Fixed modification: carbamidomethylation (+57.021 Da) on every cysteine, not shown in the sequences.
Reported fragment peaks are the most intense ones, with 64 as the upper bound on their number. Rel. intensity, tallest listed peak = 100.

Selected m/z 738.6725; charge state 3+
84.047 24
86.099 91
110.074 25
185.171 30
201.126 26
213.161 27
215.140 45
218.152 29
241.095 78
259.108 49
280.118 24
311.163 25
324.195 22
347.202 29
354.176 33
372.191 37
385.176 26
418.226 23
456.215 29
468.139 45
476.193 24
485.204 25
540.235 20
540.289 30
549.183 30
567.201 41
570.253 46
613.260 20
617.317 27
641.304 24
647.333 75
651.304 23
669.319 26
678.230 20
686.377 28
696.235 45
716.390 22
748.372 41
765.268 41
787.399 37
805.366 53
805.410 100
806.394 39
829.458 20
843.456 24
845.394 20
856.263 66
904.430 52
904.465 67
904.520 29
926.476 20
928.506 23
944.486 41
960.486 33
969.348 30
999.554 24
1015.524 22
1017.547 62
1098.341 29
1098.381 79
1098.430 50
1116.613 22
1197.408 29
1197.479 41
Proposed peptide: CFCVECLEVLVGTGTAAEAK
How sure: confident, 99%
Other candidates: none close
Modifications: only the fixed ones
Calculated mass: 2213.0167 Da
Mass error: -9.5 ppm
Explained intensity: 43%
Cleavages seen: 13 of 19
From protein: DNA (cytosine-5)-methyltransferase 3B (DNMT3B, Q9UBC3)
Location: 498-517
Organism: Homo sapiens
Measured neutral mass: 2212.996 Da
Peak assignments: y2 = 218.152; y4 = 418.226; y7 = 647.333; y8 = 748.372; y9 = 805.410; y10 = 904.465; y11 = 1017.547; y12 = 1116.613; b3 = 468.139; b4 = 567.201; b5 = 696.235; b6 = 856.263; b7 = 969.348; b8 = 1098.381; b9 = 1197.479; y2-NH3 = 201.126; y9-H2O = 787.399; y11-H2O = 999.554; b4-H2O = 549.183; b5-H2O = 678.230; imm(L/I) = 86.099

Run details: The biological material was derived from Homo sapiens. Sample conditions: strain: 201B7 induced pluripotent stem cell line (passage 32); material: cell lysate tryptic digest. enzyme=trypsin. Tandem mass spectra were obtained on TripleTOF 5600.